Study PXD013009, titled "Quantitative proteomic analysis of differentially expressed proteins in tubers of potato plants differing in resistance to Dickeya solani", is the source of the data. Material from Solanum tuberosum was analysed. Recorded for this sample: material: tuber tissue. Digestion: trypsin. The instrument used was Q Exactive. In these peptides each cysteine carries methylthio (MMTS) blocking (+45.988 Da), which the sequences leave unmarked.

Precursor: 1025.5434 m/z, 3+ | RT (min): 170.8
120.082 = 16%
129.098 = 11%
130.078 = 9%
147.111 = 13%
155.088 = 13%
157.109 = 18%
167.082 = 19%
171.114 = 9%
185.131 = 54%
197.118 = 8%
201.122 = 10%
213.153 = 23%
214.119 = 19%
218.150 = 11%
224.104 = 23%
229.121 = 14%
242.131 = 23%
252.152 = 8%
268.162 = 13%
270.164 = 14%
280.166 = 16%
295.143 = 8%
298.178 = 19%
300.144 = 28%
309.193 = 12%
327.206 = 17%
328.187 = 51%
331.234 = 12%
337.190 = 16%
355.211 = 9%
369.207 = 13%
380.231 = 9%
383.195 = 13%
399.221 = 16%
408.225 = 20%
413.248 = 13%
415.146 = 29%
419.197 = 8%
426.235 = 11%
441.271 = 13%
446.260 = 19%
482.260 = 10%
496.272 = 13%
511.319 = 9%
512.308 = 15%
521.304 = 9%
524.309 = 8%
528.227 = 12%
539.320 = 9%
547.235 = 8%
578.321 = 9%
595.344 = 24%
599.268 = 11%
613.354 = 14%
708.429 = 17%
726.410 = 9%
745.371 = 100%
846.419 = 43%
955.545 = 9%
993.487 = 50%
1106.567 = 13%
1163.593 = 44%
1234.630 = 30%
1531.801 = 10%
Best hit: IVDLATLTGACVVALGPSIAGIFTPSDDLAK
Posterior probability: 99%
Runners-up: n/a
Precursor error: +0.1 ppm; Matched intensity: 56%; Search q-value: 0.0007; Source protein: Cytosol aminopeptidase domain-containing protein (KY290_011528, A0ABQ7W256); Organism: Solanum tuberosum; Observed mass: 3073.608 Da; Residues the ladder does not order: I1-D3, L7-A10, C11-G16, P17-I19, P25-D27
What each peak is: 120.082 is F immonium, 147.111 is y1, 171.114 is internal VA, 201.122 is y2-NH3, 218.150 is y2, 280.166 is internal PSI-H2O, 298.178 is internal PSI, 328.187 is b3, 331.234 is y3, 399.221 is internal VDLA, 415.146 is internal PSDD, 426.235 is internal PSIAG, 441.271 is b4, 446.260 is y4, 512.308 is b5, 528.227 is internal PSDDL, 539.320 is internal PSIAGI, 595.344 is b6-H2O, 599.268 is internal PSDDLA, 613.354 is b6, 708.429 is b7-H2O, 745.371 is y7, 846.419 is y8, 955.545 is b10, 993.487 is y9, 1106.567 is y10, 1163.593 is y11, 1234.630 is y12, 1531.801 is y15